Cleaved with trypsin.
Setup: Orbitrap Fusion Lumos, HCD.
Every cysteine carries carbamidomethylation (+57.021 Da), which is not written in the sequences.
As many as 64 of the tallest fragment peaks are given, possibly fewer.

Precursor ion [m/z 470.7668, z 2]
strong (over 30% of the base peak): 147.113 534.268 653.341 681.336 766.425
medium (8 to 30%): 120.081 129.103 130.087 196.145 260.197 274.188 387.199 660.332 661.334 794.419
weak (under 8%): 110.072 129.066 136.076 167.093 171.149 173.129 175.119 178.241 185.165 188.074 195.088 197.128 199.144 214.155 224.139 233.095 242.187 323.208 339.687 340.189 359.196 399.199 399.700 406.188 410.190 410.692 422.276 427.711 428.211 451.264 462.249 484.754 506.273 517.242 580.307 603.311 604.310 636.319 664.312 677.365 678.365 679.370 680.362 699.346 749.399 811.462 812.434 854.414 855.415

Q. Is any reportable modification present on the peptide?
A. No reportable modification.

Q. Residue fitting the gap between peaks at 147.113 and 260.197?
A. Spacing 113.084 -> leucine or isoleucine (L/I), residue mass 113.084.

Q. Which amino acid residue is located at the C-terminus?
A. K (lysine).

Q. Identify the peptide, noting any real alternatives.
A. RTEFFIK
P(correct): 0.98

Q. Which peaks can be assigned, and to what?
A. 120.081 = immonium F; 129.103 = y1-H2O; 130.087 = y1-NH3; 147.113 = y1; 242.187 = y2-H2O; 260.197 = y2; 387.199 = b3; 462.249 = precursor-NH3(2+); 506.273 = a4; 517.242 = b4-NH3; 534.268 = b4; 653.341 = a5; 664.312 = b5-NH3; 681.336 = b5; 766.425 = a6; 794.419 = b6

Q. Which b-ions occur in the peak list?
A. b3, b4, b5 and b6.